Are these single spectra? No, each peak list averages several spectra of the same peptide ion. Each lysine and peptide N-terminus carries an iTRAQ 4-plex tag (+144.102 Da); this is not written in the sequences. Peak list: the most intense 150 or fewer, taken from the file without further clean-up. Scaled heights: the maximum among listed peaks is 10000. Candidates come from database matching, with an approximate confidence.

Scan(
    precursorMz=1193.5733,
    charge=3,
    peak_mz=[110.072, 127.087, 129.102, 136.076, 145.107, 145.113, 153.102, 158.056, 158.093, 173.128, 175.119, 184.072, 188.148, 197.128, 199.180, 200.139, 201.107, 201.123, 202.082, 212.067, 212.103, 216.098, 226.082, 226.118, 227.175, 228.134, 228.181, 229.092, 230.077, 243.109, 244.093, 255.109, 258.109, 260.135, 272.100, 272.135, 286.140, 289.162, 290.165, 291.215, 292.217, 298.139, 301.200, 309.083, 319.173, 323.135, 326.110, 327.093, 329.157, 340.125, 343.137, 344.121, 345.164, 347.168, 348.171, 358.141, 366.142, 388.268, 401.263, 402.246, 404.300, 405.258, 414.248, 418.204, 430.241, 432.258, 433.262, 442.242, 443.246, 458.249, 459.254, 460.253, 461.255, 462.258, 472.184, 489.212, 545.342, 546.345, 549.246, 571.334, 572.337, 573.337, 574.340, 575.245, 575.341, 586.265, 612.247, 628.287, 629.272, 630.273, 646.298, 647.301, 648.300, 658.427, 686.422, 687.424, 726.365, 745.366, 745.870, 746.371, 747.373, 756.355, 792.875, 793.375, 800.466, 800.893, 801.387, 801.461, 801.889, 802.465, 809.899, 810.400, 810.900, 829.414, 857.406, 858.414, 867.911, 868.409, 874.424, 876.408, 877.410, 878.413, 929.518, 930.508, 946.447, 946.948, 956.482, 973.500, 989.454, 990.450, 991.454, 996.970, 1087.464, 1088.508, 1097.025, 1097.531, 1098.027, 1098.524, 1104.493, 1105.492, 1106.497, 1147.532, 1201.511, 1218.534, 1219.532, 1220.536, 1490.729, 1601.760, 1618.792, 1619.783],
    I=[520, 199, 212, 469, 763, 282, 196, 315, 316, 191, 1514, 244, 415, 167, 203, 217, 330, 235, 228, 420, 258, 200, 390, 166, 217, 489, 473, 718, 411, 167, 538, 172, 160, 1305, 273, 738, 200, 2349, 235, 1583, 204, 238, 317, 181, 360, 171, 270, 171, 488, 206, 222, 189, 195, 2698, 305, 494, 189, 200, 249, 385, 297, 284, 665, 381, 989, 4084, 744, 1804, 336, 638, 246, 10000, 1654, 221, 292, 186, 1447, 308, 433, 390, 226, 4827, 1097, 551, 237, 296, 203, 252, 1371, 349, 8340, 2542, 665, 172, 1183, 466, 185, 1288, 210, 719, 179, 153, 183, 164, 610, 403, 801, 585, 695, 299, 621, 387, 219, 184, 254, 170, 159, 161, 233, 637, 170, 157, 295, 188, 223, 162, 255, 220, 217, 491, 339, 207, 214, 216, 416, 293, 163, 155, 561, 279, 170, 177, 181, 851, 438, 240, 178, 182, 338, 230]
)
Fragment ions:
y1	175.119
y2	289.162
y3	418.204
y4	549.246
y5	646.298
y6	745.366
y7	876.408
y8	990.450
y9	1104.493
y10	1218.534
y11	1490.729
y12	1618.792
y12^2	809.899
y15^2	946.447
y16^2	996.970
y18^2	1097.025
b1	260.135
b2	347.168
b3	460.253
b4	573.337
b5	686.422
b6	800.466
y1-NH3	158.093
y2-NH3	272.135
y5-H2O	628.287
y5-NH3	629.272
y9-NH3	1087.464
y10-NH3	1201.511
y12-NH3	1601.760
y12-H2O^2	800.893
y12-NH3^2	801.387
y18-NH3^2	1088.508
b2-H2O	329.157
b3-H2O	442.242
a2	319.173
a3	432.258
a4	545.342
a5	658.427
internal SL-CO	173.128
internal VP	197.128
internal LI-CO	199.180
internal LN-CO	200.139
internal SL	201.123
internal ND-CO	202.082
internal NE-CO	216.098
internal NE-H2O	226.082
internal LI	227.175
internal LN	228.134
internal NN	229.092
internal ND	230.077
internal NE	244.093
internal NEN-H2O	340.125
internal NNN	343.137
internal NND	344.121
internal NMV	345.164
internal NEN	358.141
internal QK	401.263
internal NENN	472.184
cleaved tag	145.107
y2+i	290.165
b2+i	348.171
a3+i	433.262
b3-H2O+i	443.246
b3+i	461.255
b3+2i	462.258
a4+i	546.345
b4+i	574.340
b4+2i	575.341
y5-NH3+i	630.273
y5+i	647.301
y5+2i	648.300
b5+i	687.424
y6+i	746.371
y6+2i	747.373
b6+i	801.461
y12-NH3^2+i	801.889
b6+2i	802.465
y12^2+i	810.400
y12^2+2i	810.900
y7+i	877.410
y7+2i	878.413
y15^2+i	946.948
y8+i	991.454
y18^2+i	1097.531
y18^2+2i	1098.027
y18^2+3i	1098.524
y9+i	1105.492
y9+2i	1106.497
y10+i	1219.532
y10+2i	1220.536
y12+i	1619.783
ID: DSLILNENNNDSLTSADQKNNNMVPMENR, confident
Formula: C139[13C]6H240N44[15N]2O55S2
Theoretical neutral mass: 3577.6981 Da
Cleavages seen: 21 of 28
Order not shown by the fragments: E7-D11, S12-L13, S15-D17

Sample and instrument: Sample from Plasmodium falciparum. These are HCD spectra.